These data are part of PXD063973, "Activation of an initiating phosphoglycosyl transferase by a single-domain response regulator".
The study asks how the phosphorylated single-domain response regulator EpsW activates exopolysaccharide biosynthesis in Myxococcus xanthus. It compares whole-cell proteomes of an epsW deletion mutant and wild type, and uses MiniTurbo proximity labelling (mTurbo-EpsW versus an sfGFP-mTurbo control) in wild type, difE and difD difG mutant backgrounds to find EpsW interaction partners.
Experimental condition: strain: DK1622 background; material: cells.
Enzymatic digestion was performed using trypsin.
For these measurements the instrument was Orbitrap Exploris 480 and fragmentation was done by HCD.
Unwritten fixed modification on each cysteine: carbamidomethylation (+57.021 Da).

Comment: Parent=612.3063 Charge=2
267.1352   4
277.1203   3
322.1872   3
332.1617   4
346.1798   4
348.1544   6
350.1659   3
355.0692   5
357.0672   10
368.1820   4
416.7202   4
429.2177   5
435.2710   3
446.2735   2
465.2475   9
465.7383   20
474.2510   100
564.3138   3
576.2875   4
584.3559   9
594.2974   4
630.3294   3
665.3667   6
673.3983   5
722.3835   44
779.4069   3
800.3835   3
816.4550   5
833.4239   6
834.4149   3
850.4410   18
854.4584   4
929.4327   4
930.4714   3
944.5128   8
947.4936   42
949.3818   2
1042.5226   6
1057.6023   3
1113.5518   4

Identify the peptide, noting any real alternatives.
EFPQGTELFR (firm, 99%)

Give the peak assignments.
322.1872 -> y(2) | 435.2710 -> y(3) | 564.3138 -> y(4) | 665.3667 -> y(5) | 722.3835 -> y(6) | 850.4410 -> y(7) | 947.4936 -> y(8) | 474.2510 -> y(8)++ | 277.1203 -> b(2) | 416.7202 -> y(7)-H2O++ | 930.4714 -> y(8)-NH3 | 465.2475 -> y(8)-H2O++ | 465.7383 -> y(8)-NH3++ | 346.1798 -> a(3)

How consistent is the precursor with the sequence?
The calculated m/z is 612.3064, so the error is -0.2 ppm.

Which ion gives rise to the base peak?
The m/z 474.2510 peak is y(8)++, meaning the last 8 residues (PQGTELFR), charge 2+.

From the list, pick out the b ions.
b2.